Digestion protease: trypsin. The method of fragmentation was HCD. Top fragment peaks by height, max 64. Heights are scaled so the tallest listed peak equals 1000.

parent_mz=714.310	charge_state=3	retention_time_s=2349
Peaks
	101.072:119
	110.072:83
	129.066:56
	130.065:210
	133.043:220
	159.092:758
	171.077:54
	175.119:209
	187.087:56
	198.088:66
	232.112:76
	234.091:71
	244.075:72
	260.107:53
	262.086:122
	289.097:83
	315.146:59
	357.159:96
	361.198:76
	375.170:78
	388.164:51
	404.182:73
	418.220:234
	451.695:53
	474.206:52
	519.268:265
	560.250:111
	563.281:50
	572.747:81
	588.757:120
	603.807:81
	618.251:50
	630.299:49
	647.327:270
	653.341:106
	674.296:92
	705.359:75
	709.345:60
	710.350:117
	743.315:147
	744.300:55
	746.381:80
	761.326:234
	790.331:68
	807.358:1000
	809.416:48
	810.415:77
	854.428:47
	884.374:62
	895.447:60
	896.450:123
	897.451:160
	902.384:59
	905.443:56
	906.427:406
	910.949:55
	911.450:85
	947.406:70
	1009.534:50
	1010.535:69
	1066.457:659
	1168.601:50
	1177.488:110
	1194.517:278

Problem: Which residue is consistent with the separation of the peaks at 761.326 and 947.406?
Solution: Delta = 186.080; match: tryptophan (W) (residue mass 186.079).

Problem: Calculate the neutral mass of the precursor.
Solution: Applying (m/z − 1.00728) × 3 yields 2139.908 Da.

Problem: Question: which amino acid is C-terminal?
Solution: R, that is, arginine.

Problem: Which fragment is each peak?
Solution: 807.36 [y6], 159.09 [Imm-W], 1066.46 [y8], 906.43 [y7], 1194.52 [y9], 647.33 [y5], 519.27 [y4], 761.33 [b7], 418.22 [y3], 133.04 [a1], 175.12 [y1], 743.32 [b7-H2O], 262.09 [b2], 588.76 [y9-H2O++], 101.07 [Imm-Q], 560.25 [b5], 1177.49 [y9-NH3], 357.16 [b3-H2O], 674.30 [b6], 289.10 [internal QC[+57.0215]], 375.17 [b3], 361.20 [y2], 232.11 [internal C[+57.0215]V-CO], 404.18 [y6++], 244.08 [b2-H2O], 234.09 [a2], 947.41 [b8], 790.33 [y6-NH3], 315.15 [internal WQ], 744.30 [b7-NH3], 260.11 [internal C[+57.0215]V], 388.16 [internal NSW], 630.30 [y5-NH3]

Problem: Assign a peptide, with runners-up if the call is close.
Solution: C[+57.0215]TLGQNSWQC[+57.0215]VC[+57.0215]QTGWR
Match confidence: firm

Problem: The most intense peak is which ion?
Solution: The peak at m/z 807.358 is the ion y6, which here means the last 6 residues (CQTGWR), charge 1+.

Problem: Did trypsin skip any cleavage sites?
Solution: No, none.

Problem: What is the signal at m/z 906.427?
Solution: The ion y7 gives the peak at m/z 906.427; it corresponds to the last 7 residues (VCQTGWR), charge 1+.

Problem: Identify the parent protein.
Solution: Teneurin-2 (TENM2, Q9NT68), residues 820 to 836.